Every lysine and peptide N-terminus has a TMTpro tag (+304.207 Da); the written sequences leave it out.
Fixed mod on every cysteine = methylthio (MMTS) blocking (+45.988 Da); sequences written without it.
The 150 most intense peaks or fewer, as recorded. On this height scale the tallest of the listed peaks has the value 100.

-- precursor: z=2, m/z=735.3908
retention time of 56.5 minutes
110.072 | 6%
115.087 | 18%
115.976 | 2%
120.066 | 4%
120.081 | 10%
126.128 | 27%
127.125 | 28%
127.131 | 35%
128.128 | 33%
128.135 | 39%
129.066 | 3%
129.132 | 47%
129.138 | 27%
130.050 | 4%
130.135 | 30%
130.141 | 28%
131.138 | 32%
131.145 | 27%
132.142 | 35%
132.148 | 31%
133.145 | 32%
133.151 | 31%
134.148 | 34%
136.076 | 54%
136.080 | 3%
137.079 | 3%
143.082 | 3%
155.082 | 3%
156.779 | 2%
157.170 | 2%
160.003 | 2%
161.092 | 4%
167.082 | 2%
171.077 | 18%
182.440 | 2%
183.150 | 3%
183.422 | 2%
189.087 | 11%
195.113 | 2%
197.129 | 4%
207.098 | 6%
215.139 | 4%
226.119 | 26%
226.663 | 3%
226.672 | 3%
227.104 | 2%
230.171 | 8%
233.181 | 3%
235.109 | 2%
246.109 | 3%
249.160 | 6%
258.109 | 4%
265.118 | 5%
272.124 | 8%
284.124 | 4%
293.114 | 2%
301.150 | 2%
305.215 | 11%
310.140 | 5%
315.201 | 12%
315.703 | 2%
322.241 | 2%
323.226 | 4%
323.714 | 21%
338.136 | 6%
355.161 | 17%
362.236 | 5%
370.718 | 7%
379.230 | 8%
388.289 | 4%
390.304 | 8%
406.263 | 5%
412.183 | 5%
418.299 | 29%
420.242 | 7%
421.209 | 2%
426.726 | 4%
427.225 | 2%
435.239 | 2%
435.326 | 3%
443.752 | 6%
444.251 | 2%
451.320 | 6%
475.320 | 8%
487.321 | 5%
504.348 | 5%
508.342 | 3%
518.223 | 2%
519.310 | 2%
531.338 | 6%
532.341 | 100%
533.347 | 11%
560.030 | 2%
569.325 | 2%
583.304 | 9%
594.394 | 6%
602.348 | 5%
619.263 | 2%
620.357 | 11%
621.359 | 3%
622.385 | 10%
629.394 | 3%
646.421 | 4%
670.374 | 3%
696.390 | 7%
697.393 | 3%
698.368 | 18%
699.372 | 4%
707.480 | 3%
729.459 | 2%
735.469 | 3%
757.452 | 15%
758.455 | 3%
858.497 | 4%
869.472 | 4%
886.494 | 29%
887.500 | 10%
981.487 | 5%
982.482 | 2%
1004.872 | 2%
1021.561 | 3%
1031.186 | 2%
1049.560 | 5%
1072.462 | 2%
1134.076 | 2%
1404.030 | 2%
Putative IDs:
#1 LNPQEYLTST (almost certain)
Intensity explained: 66% | Cleavage: one end was not made by the enzyme
Fragment ions:
y1: 120.066
tag reporter: 126.128
tag reporter: 127.125
tag reporter: 127.131
tag reporter: 128.128
tag reporter: 128.135
tag reporter: 129.132
tag reporter: 129.138
tag reporter: 130.135
tag reporter: 130.141
tag reporter: 131.138
tag reporter: 131.145
tag reporter: 132.142
tag reporter: 132.148
tag reporter: 133.145
tag reporter: 133.151
tag reporter: 134.148
Y immonium: 136.076
Y immonium 13C: 137.079
y2-18: 189.087
y2: 207.098
tag ion: 305.215
int(PQE): 355.161
a1: 390.304
b1: 418.299
a2: 504.348
int(PQEY): 518.223
b2: 532.341
b2 13C: 533.347
b3: 629.394
a4: 729.459
b4: 757.452
b4 13C: 758.455
a5: 858.497
b5-17: 869.472
b5: 886.494
b5 13C: 887.500
a6: 1021.561
b6: 1049.560

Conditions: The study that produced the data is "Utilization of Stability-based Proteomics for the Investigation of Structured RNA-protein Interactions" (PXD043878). The sample originates from Homo sapiens. Recorded for this sample: strain: LNCaP; material: nuclear lysate. The peptides result from digestion with trypsin. Fragmentation: HCD; instrument: Orbitrap Exploris 480.